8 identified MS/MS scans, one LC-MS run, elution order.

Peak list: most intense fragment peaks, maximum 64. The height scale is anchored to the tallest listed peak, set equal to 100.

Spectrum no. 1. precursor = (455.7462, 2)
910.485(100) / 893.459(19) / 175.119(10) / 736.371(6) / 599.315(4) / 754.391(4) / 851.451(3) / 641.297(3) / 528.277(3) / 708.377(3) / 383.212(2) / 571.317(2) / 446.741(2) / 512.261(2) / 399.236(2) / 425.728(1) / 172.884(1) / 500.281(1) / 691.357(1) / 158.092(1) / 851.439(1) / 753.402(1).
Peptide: RLEEAHR
Probability correct: 0.99
Not ruled out: none close
Monoisotopic mass: 909.4781 Da | Explained intensity: 84% | Protein's organism: Homo sapiens | Measured neutral mass: 909.478 Da
Explained peaks: 158.092 [y1-NH3], 175.119 [y1], 383.212 [y3], 399.236 [b3], 446.741 [precursor-H2O(2+)], 500.281 [a4], 512.261 [y4], 528.277 [b4], 571.317 [a5], 599.315 [b5], 641.297 [y5], 708.377 [a6], 736.371 [b6], 754.391 [y6], 910.485 [precursor]

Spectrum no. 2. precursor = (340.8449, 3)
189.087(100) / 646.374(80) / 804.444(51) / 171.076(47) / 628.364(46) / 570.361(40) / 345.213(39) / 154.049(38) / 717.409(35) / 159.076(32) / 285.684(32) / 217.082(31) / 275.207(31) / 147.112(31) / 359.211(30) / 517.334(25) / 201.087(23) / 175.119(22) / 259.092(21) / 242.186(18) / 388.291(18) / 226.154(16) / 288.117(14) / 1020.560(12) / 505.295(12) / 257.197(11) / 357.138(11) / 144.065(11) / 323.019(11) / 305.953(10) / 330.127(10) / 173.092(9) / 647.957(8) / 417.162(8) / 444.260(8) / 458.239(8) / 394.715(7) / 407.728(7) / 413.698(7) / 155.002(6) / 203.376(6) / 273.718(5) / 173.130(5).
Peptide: SESAEELKK
Probability correct: 0.99
Not ruled out: none close
Monoisotopic mass: 1019.5135 Da | Explained intensity: 65% | Protein's organism: Homo sapiens | Measured neutral mass: 1019.513 Da
Explained peaks: 147.112 [y1], 159.076 [internal SA], 173.092 [internal AE-CO], 189.087 [a2], 201.087 [internal AE], 217.082 [b2], 242.186 [internal LK], 257.197 [y2-H2O], 259.092 [internal EE], 275.207 [y2], 288.117 [internal ESA], 330.127 [internal AEE], 357.138 [b4-H2O], 359.211 [y6(2+)], 388.291 [y3], 417.162 [internal ESAE], 458.239 [y8-H2O(2+)], 517.334 [y4], 628.364 [y5-H2O], 646.374 [y5], 717.409 [y6], 804.444 [y7]

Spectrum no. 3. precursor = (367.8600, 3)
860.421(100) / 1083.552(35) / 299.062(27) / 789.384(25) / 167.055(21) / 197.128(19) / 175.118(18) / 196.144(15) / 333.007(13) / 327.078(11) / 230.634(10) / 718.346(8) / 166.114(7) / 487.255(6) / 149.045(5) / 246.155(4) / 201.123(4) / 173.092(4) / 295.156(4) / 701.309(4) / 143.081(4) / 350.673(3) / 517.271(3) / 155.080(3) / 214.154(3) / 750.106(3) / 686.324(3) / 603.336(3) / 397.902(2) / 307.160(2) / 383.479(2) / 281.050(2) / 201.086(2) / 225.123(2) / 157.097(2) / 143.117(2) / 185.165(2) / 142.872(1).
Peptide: QLAAEEERR
Probability correct: 0.99
Not ruled out: none close
Monoisotopic mass: 1100.5574 Da | Explained intensity: 51% | Protein's organism: Homo sapiens | Measured neutral mass: 1100.558 Da
Explained peaks: 143.081 [internal AA], 166.114 [y2(2+)], 173.092 [internal AE-CO], 175.118 [y1], 201.086 [internal AE], 214.154 [a2], 225.123 [b2-NH3], 230.634 [y3(2+)], 295.156 [y4(2+)], 350.673 [y5-H2O(2+)], 487.255 [y8(2+)], 718.346 [y5], 789.384 [y6], 860.421 [y7]

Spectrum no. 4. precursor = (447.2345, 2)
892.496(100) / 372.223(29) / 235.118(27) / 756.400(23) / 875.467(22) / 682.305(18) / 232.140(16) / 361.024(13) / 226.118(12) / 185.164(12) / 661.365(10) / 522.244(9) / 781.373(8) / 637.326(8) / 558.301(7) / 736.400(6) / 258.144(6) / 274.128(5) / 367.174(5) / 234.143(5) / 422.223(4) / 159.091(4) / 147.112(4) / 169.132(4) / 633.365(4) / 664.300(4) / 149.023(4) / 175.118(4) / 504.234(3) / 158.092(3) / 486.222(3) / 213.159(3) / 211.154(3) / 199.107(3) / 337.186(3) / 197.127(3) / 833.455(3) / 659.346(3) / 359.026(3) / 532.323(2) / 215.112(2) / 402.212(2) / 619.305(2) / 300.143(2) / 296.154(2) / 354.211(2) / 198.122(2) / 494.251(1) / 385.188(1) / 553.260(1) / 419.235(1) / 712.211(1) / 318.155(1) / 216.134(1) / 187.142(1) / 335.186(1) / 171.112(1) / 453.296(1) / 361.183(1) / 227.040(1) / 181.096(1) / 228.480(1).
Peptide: HPTWPQK
Probability correct: 0.99
Not ruled out: none close
Monoisotopic mass: 892.4555 Da | Explained intensity: 29% | Protein's organism: Homo sapiens | Measured neutral mass: 892.454 Da
Explained peaks: 147.112 [y1], 159.091 [immonium W], 235.118 [b2], 258.144 [y2-NH3], 318.155 [b3-H2O], 354.211 [y3-H2O], 367.174 [internal PTW-H2O], 372.223 [y3], 385.188 [internal PTW], 494.251 [a4], 504.234 [b4-H2O], 522.244 [b4], 558.301 [y4], 659.346 [y5], 756.400 [y6]

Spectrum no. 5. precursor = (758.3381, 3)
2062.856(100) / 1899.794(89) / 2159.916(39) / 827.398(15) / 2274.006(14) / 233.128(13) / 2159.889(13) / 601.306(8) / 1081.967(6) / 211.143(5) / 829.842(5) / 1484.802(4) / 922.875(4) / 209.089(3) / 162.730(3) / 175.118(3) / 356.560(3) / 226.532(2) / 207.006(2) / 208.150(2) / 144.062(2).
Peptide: LPYGGQC(cam)RPC(cam)PC(cam)PEGPGSQR
Probability correct: 0.90
Not ruled out: none close
Monoisotopic mass: 2271.9936 Da | Explained intensity: 78% | Protein's organism: Homo sapiens | Measured neutral mass: 2271.992 Da
Explained peaks: 175.118 [y1], 211.143 [b2], 601.306 [y6], 827.398 [y8], 1899.794 [y17], 2062.856 [y18], 2159.916 [y19]

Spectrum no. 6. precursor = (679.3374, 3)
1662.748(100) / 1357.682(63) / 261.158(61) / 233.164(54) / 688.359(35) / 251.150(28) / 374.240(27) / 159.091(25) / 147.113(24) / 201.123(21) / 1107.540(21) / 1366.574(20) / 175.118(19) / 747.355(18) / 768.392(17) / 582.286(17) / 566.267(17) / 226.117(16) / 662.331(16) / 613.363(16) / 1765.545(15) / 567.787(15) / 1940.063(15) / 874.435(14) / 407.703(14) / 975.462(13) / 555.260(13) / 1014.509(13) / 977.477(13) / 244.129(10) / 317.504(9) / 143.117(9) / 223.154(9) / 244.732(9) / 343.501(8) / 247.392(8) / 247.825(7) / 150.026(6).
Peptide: FLIHEQQEHWAQDLNK
Probability correct: 0.90
Not ruled out: none close
Monoisotopic mass: 2034.9912 Da | Explained intensity: 49% | Protein's organism: Homo sapiens | Measured neutral mass: 2034.990 Da
Explained peaks: 147.113 [y1], 159.091 [immonium W], 223.154 [internal IH-CO], 233.164 [a2], 244.129 [y2-NH3], 251.150 [internal IH], 261.158 [b2], 374.240 [b3], 688.359 [y6], 768.392 [b6], 874.435 [y7], 1662.748 [b13]

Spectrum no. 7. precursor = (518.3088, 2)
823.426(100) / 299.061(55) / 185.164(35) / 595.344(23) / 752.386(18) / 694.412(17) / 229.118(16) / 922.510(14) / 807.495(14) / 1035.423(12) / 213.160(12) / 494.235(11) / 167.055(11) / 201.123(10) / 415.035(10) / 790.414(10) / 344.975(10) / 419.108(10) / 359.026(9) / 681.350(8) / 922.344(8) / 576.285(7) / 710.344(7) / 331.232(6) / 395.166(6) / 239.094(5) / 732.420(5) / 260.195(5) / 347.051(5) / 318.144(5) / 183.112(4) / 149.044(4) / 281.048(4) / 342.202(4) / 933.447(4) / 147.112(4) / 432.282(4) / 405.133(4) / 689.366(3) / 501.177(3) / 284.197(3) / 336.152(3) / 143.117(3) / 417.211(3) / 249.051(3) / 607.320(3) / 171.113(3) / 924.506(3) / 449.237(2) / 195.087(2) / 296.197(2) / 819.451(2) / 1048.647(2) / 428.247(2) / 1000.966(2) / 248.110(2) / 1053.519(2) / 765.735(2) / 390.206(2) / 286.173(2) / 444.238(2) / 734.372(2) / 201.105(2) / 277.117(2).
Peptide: LDLVYTALK
Probability correct: 0.99
Not ruled out: none close
Monoisotopic mass: 1034.6012 Da | Explained intensity: 21% | Protein's organism: Homo sapiens | Measured neutral mass: 1034.603 Da
Explained peaks: 147.112 [y1], 201.123 [a2], 229.118 [b2], 260.195 [y2], 286.173 [internal TAL], 318.144 [internal YTA-H2O], 331.232 [y3], 336.152 [internal YTA], 342.202 [b3], 432.282 [y4], 449.237 [internal YTAL], 595.344 [y5], 694.412 [y6], 807.495 [y7]

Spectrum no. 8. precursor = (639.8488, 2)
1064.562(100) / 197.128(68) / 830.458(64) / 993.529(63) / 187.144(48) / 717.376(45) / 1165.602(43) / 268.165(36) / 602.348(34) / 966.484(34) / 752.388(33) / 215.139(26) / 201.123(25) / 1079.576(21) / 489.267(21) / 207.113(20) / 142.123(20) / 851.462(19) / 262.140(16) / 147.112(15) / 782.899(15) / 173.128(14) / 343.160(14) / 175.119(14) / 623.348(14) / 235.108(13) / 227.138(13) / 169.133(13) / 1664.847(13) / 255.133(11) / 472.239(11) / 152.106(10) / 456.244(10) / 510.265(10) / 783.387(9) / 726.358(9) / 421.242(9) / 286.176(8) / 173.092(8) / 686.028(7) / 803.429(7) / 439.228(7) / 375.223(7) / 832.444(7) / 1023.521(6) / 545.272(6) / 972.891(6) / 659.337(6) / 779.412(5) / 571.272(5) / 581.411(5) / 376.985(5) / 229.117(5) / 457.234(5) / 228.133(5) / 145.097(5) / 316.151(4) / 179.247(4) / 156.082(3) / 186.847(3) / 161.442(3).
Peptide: LTAYLDLNLDK
Probability correct: 0.99
Not ruled out: none close
Monoisotopic mass: 1277.6867 Da | Explained intensity: 66% | Protein's organism: Homo sapiens | Measured neutral mass: 1277.683 Da
Explained peaks: 145.097 [internal TA-CO], 147.112 [y1], 173.092 [internal TA], 187.144 [a2], 197.128 [b2-H2O], 201.123 [internal LD-CO], 207.113 [internal AY-CO], 215.139 [b2], 228.133 [internal LN], 229.117 [internal LD], 235.108 [internal AY], 262.140 [y2], 268.165 [b3-H2O], 286.176 [b3], 343.160 [internal DLN], 375.223 [y3], 456.244 [internal LDLN], 472.239 [y4-NH3], 489.267 [y4], 602.348 [y5], 659.337 [b6-H2O], 717.376 [y6], 830.458 [y7], 993.529 [y8], 1064.562 [y9], 1165.602 [y10]

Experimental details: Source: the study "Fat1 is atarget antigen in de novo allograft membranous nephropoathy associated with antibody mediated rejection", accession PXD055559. The origin of the sample is Homo sapiens. The protein sample was treated with trypsin for digestion. The data come from Q Exactive.